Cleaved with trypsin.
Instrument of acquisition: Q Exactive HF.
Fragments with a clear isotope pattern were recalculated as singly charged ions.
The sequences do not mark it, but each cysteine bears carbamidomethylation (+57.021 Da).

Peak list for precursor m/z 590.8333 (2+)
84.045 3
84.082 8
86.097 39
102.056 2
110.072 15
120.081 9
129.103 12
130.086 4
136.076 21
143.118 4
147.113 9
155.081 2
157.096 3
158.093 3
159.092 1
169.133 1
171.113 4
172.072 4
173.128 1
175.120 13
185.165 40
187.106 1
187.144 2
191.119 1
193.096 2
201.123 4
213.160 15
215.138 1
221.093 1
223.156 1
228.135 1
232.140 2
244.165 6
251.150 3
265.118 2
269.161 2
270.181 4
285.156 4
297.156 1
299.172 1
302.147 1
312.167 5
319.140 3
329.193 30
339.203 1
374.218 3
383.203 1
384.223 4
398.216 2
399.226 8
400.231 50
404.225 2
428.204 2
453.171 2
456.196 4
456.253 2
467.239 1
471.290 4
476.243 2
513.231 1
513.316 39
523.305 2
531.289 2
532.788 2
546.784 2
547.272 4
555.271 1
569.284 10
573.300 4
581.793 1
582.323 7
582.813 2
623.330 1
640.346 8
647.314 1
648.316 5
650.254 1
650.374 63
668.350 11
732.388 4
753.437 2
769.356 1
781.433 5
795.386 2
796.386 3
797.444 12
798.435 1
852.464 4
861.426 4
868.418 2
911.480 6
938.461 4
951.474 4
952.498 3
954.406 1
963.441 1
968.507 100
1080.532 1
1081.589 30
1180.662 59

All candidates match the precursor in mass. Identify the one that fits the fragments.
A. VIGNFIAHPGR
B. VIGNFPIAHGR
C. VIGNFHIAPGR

C, sequence VIGNFHIAPGR. A count of matched b and y ions gives 15 for A, 13 for B and 19 for C.

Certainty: 99%
Annotated peaks: imm. L/I 86.097 | imm. H 110.072 | imm. F 120.081 | internal IG-CO 143.118 | internal PG 155.081 | y1-NH3 158.093 | internal IG 171.113 | internal GN 172.072 | y1 175.120 | a2 185.165 | b2 213.160 | internal HI-CO 223.156 | y2 232.140 | internal HI 251.150 | b3 270.181 | internal IGN 285.156 | y3-NH3 312.167 | internal GNF 319.140 | y3 329.193 | internal IAPG 339.203 | y4-NH3 383.203 | b4 384.223 | internal FHI 398.216 | y7^2 399.226 | y4 400.231 | internal GNFH 456.196 | y8^2 456.253 | y9-NH3^2 476.243 | y5 513.316 | b5 531.289 | y10-NH3^2 532.788 | precursor-NH3^2 582.323 | y6 650.374 | b6 668.350 | a7 753.437 | b7 781.433 | y7 797.444 | b8 852.464 | y8 911.480 | y9-NH3 951.474 | y9 968.507 | y10 1081.589 | precursor 1180.662